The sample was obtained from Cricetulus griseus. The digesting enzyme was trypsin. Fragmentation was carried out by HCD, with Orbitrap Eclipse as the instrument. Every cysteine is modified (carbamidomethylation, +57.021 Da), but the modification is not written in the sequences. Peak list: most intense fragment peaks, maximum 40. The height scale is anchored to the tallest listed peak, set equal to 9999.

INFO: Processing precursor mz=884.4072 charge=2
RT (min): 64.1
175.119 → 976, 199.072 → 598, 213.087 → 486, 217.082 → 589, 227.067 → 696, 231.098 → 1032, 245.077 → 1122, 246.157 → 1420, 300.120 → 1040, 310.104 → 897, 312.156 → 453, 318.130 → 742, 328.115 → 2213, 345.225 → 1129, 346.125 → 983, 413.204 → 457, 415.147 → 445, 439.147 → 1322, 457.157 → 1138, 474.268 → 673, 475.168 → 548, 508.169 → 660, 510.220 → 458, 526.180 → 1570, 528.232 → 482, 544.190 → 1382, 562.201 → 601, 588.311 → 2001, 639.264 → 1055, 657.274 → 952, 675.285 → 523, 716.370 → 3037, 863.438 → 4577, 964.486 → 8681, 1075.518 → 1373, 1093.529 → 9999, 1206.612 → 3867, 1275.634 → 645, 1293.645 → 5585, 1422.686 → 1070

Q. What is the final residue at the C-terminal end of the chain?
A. Arginine, i.e. R.

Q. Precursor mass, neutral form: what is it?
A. With 1.00728 as the proton mass, (m/z − 1.00728) × 2 = 1766.800 Da.

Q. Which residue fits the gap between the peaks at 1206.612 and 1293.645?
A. The step is 87.033; serine (S) has residue mass 87.032 and matches it.

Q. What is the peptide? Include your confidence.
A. EDTESLETFQNEVAR (0.99)

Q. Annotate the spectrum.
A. 175.12 (y1) | 213.09 (int. TE-H2O) | 217.08 (a2) | 227.07 (b2-H2O) | 231.10 (int. TE) | 245.08 (b2) | 246.16 (y2) | 318.13 (a3) | 328.12 (b3-H2O) | 345.23 (y3) | 346.13 (b3) | 457.16 (b4-H2O) | 474.27 (y4) | 475.17 (b4) | 544.19 (b5-H2O) | 562.20 (b5) | 588.31 (y5) | 657.27 (b6-H2O) | 675.29 (b6) | 716.37 (y6) | 863.44 (y7) | 964.49 (y8) | 1075.52 (y9-H2O) | 1093.53 (y9) | 1206.61 (y10) | 1275.63 (y11-H2O) | 1293.65 (y11) | 1422.69 (y12)